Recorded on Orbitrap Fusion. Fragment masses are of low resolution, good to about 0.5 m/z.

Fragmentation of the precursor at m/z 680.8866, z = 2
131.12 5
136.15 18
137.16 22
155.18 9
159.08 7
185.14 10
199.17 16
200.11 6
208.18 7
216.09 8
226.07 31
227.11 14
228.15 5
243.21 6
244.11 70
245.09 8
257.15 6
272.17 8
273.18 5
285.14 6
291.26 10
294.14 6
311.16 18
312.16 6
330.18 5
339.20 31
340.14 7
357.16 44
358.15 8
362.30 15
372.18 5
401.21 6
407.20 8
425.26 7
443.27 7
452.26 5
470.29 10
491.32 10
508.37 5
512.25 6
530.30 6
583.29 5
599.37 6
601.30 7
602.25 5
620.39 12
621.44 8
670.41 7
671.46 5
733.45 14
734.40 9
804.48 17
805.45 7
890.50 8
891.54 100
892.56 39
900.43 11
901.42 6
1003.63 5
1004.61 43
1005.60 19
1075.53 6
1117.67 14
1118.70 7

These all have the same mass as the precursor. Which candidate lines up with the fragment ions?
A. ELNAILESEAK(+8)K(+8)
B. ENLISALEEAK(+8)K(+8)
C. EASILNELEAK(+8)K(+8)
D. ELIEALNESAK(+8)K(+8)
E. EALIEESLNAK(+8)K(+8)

Choice B (ENLISALEEAK(+8)K(+8)). Matches among the b and y ions: 8 for A, 13 for B, 6 for C, 7 for D and 5 for E.

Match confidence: 99%
Marked peaks:
137.16 → y1-H2O
155.18 → y1
216.09 → a2
226.07 → b2-H2O
244.11 → b2
291.26 → y2
339.20 → b3-H2O
357.16 → b3
358.15 → b3 iso1
362.30 → y3
452.26 → b4-H2O
470.29 → b4
491.32 → y4
620.39 → y5
733.45 → y6
804.48 → y7
805.45 → y7 iso1
891.54 → y8
892.56 → y8 iso1
1004.61 → y9
1005.60 → y9 iso1
1117.67 → y10
1118.70 → y10 iso1